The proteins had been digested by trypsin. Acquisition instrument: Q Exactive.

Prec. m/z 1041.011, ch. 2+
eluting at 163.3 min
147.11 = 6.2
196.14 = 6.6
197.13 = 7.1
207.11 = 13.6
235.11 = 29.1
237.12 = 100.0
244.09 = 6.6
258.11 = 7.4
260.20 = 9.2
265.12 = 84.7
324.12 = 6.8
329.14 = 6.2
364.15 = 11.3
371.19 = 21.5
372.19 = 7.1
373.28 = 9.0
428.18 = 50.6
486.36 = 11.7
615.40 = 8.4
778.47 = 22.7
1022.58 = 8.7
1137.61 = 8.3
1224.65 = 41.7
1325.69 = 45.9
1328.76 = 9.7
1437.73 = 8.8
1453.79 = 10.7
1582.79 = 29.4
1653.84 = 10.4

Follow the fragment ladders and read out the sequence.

Precursor: m/z 1041.011; charge: 2+; neutral mass: 2080.007 Da.

y-ion ladder, read starting at the C-terminus, from H2O plus a proton (19.018):
y1 147.11: +128.09 = K
y2 260.20: +113.09 = L/I
y3 373.28: +113.08 = L/I
y4 486.36: +113.08 = L/I
y5 615.40: +129.04 = E
y6 778.47: +163.07 = Y
y8 1022.58: +244.11 = perhaps F + P, or L/I + M (order unknown)
y9 1137.61: +115.03 = D
y10 1224.65: +87.04 = S
y11 1325.69: +101.04 = T
y13 1582.79: +257.10 = perhaps A + W, or E + Q (order unknown)
y14 1653.84: +71.05 = A
The whole peptide (MH+) lies 427.17 above the last y ion, matching unidentified residues

The b ladder begins at 1.007 (a proton) and is read from the N-terminus:
b2 265.12: +264.11 = perhaps T + Y (order unknown)
b3 428.18: +163.06 = Y

Sequence with mass gaps: (264.11 Da)YA(257.10 Da)TSD(244.11 Da)YELLLK. Each L may be isoleucine.

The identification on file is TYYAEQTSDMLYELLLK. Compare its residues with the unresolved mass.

Gap 264.11 -> TY (264.111)
Gap 257.10 -> EQ (257.101)
Gap 244.11 -> ML (244.125)
Peptide mass: 2080.007 Da (calculated).

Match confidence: 0.99
Fragment ions: 147.11 y1 | 207.11 internal YA-CO | 235.11 internal YA | 237.12 a2 | 258.11 internal EQ | 260.20 y2 | 265.12 b2 | 329.14 internal AEQ | 364.15 internal YAE | 373.28 y3 | 428.18 b3 | 486.36 y4 | 615.40 y5 | 778.47 y6 | 1022.58 y8 | 1137.61 y9 | 1224.65 y10 | 1325.69 y11 | 1582.79 y13 | 1653.84 y14